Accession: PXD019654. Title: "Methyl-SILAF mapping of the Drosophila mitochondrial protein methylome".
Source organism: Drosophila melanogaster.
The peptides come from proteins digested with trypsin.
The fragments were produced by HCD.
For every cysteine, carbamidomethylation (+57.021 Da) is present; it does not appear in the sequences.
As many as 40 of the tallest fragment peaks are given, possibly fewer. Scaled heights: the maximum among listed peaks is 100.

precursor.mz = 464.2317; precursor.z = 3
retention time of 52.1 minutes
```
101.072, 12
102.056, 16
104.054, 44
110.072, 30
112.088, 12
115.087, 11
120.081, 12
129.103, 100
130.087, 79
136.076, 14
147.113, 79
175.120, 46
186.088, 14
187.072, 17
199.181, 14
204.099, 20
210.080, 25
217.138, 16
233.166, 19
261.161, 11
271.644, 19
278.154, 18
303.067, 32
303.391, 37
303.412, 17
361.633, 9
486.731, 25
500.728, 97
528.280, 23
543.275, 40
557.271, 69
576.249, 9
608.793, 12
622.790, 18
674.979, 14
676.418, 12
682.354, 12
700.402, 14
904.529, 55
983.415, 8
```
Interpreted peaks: 147.113 [y1 +K] | 278.154 [y2 +M] | 271.644 [b4 2+] | 500.728 [b8 2+] | 557.271 [b9 2+ +L] | 622.790 [b10 2+ +M] | 129.103 [y1-H2O] | 130.087 [y1-NH3] | 608.793 [y10-H2O 2+] | 983.415 [b8-NH3] | 102.056 [E immonium] | 104.054 [M immonium] | 112.088 [R-NH3 immonium]
Peptide call: RNRDEEAELMK [0.90]
Mass error: +4.5 ppm; Intensity explained: 51%; Bonds covered: 4 of 10; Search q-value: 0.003; Protein match: NADH dehydrogenase [ubiquinone] 1 alpha subcomplex subunit 13 (ND-B16.6, Q9W402); Species: Drosophila melanogaster; Neutral mass: 1389.673 Da; Stretches of unproven order: R1-D4, E5-E8